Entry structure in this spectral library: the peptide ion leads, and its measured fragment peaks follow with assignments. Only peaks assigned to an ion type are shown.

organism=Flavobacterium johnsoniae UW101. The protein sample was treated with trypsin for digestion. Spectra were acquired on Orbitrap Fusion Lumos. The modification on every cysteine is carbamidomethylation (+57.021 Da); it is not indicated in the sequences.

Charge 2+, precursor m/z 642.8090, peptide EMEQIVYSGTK
129.102|100[y1-H2O] 130.086|13[y1-NH3]
136.075|22[imm(Y)] 147.112|23[y1]
233.095|35[a2] 240.097|27[EQ-H2O internal]
243.079|25[b2-H2O] 258.107|21[EQ internal]
261.090|15[b2] 305.181|16[y3]
372.122|22[b3-H2O] 389.148|15[MEQ internal]
392.213|45[y4] 500.181|21[b4-H2O]
537.264|9[y5-H2O] 555.276|68[y5]
613.263|9[b5-H2O] 654.344|85[y6]
767.428|54[y7] 878.462|22[y8-NH3]
895.486|28[y8] 1006.519|9[y9-H2O]
1024.528|29[y9]
Chance of being right: 99%

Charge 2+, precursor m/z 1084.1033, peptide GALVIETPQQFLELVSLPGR
175.118|16[y1] 242.149|49[b3]
329.192|55[y3] 341.218|33[b4]
442.272|9[y4] 529.309|25[y5]
741.461|17[y7] 870.502|12[y8]
983.586|15[y9] 1130.650|21[y10]
1483.820|100[y13] 1584.872|29[y14]
1713.915|26[y15]
Chance of being right: 99%